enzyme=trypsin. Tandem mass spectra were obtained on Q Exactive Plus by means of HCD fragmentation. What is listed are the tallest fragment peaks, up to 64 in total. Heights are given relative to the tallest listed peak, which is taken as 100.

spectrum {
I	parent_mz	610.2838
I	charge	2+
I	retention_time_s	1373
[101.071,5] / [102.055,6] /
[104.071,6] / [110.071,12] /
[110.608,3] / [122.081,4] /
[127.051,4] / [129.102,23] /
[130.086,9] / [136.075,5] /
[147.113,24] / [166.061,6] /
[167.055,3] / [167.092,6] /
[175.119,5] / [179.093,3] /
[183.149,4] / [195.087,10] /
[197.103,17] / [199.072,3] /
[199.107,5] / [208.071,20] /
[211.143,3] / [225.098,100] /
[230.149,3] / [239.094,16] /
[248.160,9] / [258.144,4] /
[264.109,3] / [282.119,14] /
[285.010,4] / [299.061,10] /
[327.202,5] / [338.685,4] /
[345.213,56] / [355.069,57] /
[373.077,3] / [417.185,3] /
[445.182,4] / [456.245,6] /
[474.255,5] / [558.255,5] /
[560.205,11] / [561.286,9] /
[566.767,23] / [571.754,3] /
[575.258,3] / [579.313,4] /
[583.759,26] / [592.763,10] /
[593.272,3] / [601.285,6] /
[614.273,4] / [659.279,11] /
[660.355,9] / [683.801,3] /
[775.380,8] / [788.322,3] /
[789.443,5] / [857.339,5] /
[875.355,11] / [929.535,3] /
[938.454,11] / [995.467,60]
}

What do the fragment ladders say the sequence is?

With m/z 610.2838 and charge 2+, the precursor has a neutral mass of 1218.553 Da.

The y series goes from the C-terminus, and its starting value is water plus a proton (19.018):
y1 147.113: +128.095 = K
y2 248.160: +101.047 = T
y3 345.213: +97.053 = P
y4 474.255: +129.042 = E
y5 561.286: +87.031 = S
y6 660.355: +99.069 = V
y7 775.380: +115.025 = D
y8 938.454: +163.074 = Y
y9 995.467: +57.013 = G
What remains between the final y ion and the whole peptide (MH+)? 224.09 = a gap consistent with H + S

b ladder, read from the N-terminal end, beginning with a proton (1.007):
b2 225.098: +224.091 = a gap consistent with H + S
b3 282.119: +57.021 = G
b4 445.182: +163.063 = Y
b5 560.205: +115.023 = D
b6 659.279: +99.074 = V
b8 875.355: +216.076 = a gap consistent with D + T, or E + S
From the final b ion to the whole peptide (MH+ minus water): 326.19 = an unresolved gap

Combined: [224.091 Da]GYDVSEPTK. These steps give only the mass of each gap.

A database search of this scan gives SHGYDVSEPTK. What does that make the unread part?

224.091 Da is SH, whose residues add up to 224.091.
Its calculated mass is 1218.552 Da, and the precursor gives 1218.553.

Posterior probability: 0.99
Fragment assignments: E immonium (102.055); H immonium (110.071); y1-18 (129.102); y1-17 (130.086); Y immonium (136.075); y1 (147.113); int. HG-28 (167.092); int. HG (195.087); a2 (197.103); int. PT (199.107); b2 (225.098); y2-18 (230.149); y2 (248.160); b3-18 (264.109); b3 (282.119); y3-18 (327.202); y3 (345.213); a4 (417.185); b4 (445.182); y4-18 (456.245); y4 (474.255); y10-17^2 (558.255); b5 (560.205); y5 (561.286); y10^2 (566.767); b6 (659.279); y6 (660.355); y7 (775.380); b8-18 (857.339); b8 (875.355); y8 (938.454); y9 (995.467)